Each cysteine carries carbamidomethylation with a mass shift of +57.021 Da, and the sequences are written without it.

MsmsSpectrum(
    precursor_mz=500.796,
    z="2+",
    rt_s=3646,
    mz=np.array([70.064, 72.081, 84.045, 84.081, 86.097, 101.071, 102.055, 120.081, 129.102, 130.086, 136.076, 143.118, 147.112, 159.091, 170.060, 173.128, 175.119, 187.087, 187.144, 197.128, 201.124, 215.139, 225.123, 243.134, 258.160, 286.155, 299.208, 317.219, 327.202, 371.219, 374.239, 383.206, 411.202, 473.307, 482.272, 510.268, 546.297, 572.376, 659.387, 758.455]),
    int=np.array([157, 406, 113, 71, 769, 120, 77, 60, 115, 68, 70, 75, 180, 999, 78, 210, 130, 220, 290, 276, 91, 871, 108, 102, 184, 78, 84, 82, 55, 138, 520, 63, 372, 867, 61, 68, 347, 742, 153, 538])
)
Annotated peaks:
m/z 147.11: y1+ +K
m/z 317.22: y3+ +GL
m/z 374.24: y4+ +G
m/z 473.31: y5+ +V
m/z 572.38: y6+ +V
m/z 758.46: y7+ +W
m/z 243.13: b2+ +EL
m/z 129.10: y1-H2O+
m/z 130.09: y1-NH3+
m/z 299.21: y3-H2O+
m/z 371.22: y7-NH3++
m/z 225.12: b2-H2O+
m/z 411.20: b3-H2O+
m/z 510.27: b4-H2O+
m/z 102.06: a1+
m/z 215.14: a2+
m/z 258.16: int. WV-CO
m/z 286.16: int. WV
m/z 327.20: int. VGGL
m/z 72.08: imm(V)
m/z 84.05: imm(E-H2O)
m/z 84.08: imm(K-NH3)
m/z 86.10: imm(L/I)
m/z 159.09: imm(W)
Rank 1: ELWVVGGLK 99%
Modifications: none | Molecular formula: C48H77N11O12 | Share of listed intensity explained: 76% | Backbone bonds with an ion: 6 of 8 | Observed mass: 999.577 Da | Stretches of unproven order: E1-L2, G7-L8

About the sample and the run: Sampled organism(s): Sordaria macrospora. Experimental condition: strain: R19027 (wild type); genotype: wild type; genome: PRJNA391581; material: mycelium; time: 7 days; medium: BMM liquid medium; method: trypsin digestion, pH 8. Proteolysis: trypsin.